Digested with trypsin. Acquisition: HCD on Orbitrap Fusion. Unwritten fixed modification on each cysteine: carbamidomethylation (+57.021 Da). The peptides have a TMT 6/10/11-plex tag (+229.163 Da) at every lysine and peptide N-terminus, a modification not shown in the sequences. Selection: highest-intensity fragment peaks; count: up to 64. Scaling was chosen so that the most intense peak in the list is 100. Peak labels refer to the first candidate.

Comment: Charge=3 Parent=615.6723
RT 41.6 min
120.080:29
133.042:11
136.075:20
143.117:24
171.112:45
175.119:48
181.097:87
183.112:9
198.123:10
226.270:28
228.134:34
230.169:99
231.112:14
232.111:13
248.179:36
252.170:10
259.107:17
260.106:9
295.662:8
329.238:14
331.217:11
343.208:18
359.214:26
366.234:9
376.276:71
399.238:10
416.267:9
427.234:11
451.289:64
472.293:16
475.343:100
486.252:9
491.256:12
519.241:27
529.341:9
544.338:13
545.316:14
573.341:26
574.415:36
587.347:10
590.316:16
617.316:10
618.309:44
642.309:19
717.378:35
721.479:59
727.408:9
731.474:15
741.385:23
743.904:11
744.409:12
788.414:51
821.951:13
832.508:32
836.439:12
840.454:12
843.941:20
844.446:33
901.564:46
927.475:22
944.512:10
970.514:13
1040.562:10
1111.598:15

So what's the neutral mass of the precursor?
1843.995 Da. Working: subtract the proton mass 1.00728 from the m/z, then multiply by 3.

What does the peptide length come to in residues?
Length: 14 residues.

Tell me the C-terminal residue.
That is arginine (R).

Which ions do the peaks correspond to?
175.119 [y1]; 343.208 [y3]; 944.512 [y8]; 743.904 [y13^2+]; 359.214 [b1]; 519.241 [b2]; 618.309 [b3]; 717.378 [b4]; 788.414 [b5]; 642.309 [y5-NH3]; 741.385 [y6-NH3]; 840.454 [y7-NH3]; 927.475 [y8-NH3]; 1040.562 [y9-NH3]; 1111.598 [y10-NH3]; 970.514 [b7-H2O]; 331.217 [a1]; 590.316 [a3]; 133.042 [imm. C(cam)]; 230.169 [tag ion]; 744.409 [y13^2+ isotope]

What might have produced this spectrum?
ECVVALSVVCRPAR, very high

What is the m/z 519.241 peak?
m/z 519.241 is b2: the first 2 residues (EC), charge 1+.

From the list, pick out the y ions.
y1, y3, y8 and y13.